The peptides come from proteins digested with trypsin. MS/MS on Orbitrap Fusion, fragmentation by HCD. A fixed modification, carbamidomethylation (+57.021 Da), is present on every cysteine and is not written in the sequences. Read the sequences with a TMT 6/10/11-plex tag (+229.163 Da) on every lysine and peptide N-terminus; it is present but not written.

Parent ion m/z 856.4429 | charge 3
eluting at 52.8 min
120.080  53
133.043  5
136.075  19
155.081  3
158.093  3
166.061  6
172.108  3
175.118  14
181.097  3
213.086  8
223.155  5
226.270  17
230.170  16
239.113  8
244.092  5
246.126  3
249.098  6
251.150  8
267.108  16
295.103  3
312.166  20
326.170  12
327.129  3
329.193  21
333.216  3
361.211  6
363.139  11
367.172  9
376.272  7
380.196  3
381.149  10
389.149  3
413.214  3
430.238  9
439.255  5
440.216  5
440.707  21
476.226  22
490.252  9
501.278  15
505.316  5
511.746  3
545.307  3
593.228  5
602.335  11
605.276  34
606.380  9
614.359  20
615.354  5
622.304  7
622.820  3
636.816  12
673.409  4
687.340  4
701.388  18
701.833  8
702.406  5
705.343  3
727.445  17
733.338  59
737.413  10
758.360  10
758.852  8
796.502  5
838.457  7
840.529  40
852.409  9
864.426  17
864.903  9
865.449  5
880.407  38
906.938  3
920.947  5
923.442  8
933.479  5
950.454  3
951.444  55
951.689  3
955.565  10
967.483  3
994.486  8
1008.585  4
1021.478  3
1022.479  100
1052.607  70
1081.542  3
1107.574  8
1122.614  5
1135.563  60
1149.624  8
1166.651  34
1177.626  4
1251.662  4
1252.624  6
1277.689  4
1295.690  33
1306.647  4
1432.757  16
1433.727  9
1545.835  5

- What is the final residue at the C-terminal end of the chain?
  R, that is, arginine.

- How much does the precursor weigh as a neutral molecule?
  First m/z − 1.00728, then × 3: 2566.307 Da.

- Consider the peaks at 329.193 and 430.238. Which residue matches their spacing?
  Peak-to-peak difference 101.045; matches threonine (T), residue mass 101.048.

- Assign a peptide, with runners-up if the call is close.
  MEDQFAALHENPDIIIATPGR (high)

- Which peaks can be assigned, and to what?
  y1 +R = 175.118, y3 +PG = 329.193, y4 +T = 430.238, y5 +A = 501.278, y6 +I = 614.359, y7 +I = 727.445, y8 +I = 840.529, y9 +D = 955.565, y10 +P = 1052.607, y11 +N = 1166.651, y12 +E = 1295.690, y13 +H = 1432.757, y14 +L = 1545.835, b1 +M = 361.211, b2 +E = 490.252, b3 +D = 605.276, b4 +Q = 733.338, b5 +F = 880.407, b6 +A = 951.444, b7 +A = 1022.479, b8 +L = 1135.563, b9^2 +H = 636.816, b11^2 +EN = 758.360, b14^2 +PDI = 920.947, y1-17 = 158.093, y3-17 = 312.166, y4-17 = 413.214, y11-17 = 1149.624, y12-18 = 1277.689, a1 = 333.216, a4 = 705.343, a5 = 852.409, a6 = 923.442, a7 = 994.486, a8 = 1107.574, internal PG = 155.081, internal PD = 213.086, internal LH-28 = 223.155, internal HE-28 = 239.113, internal DQ = 244.092, internal HE-18 = 249.098, internal LH = 251.150, internal HE = 267.108, internal PDI = 326.170, internal NPD = 327.129, internal HEN-18 = 363.139, internal HEN = 381.149, internal PDII = 439.255, internal NPDI = 440.216, immonium F = 120.080, tag ion = 230.170

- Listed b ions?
  b1, b2, b3, b4, b5, b6, b7, b8, b9, b11 and b14.

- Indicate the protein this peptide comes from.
  ATP-dependent RNA helicase DDX54 (DDX54, Q8TDD1), residues 206 to 226.